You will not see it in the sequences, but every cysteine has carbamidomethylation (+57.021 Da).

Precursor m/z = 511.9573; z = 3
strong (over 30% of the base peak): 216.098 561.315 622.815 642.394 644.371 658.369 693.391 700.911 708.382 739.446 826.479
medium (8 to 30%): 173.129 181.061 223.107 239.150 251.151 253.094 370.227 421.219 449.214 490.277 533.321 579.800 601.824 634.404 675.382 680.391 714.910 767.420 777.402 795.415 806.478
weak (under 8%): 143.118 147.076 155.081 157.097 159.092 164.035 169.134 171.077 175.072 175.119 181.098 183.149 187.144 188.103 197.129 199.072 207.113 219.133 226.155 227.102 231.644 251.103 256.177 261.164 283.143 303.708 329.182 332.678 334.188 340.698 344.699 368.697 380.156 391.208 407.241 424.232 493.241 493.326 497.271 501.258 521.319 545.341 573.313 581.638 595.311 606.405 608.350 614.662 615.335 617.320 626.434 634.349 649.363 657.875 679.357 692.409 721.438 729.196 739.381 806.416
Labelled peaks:
219.133: y2 +LS
545.341: y5 +RGL
642.394: y6 +P
739.446: y7 +P
370.227: y7²⁺
826.479: y8 +S
256.177: b2 +VR
490.277: b4 +AY
561.315: b5 +A
708.382: b6 +F
795.415: b7 +S
573.313: b10²⁺ +PPR
601.824: b11²⁺ +G
658.369: b12²⁺ +L
714.910: b13²⁺ +L
721.438: y7-H2O
239.150: b2-NH3
777.402: b7-H2O
649.363: b12-H2O²⁺
533.321: a5
680.391: a6
767.420: a7
391.208: internal RAY
521.319: internal PPRGL
634.404: internal PPRGLL
Peptide: VRAYAFSPPRGLLS
Estimated confidence: 0.99
PTMs: none
Calculated monoisotopic mass: 1532.8463 Da
Precursor error: +2.4 ppm
Organism: Mus musculus
Measured neutral mass: 1532.850 Da
Order not fixed by the main ion series: V1-R2, A3-Y4

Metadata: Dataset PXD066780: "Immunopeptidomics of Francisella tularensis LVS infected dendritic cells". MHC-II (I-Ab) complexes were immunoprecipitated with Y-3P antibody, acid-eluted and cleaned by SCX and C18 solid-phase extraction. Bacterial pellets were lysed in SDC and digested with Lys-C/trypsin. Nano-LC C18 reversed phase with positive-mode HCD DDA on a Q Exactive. These peptides were analyzed without prior protease digestion. Instrument: Q Exactive.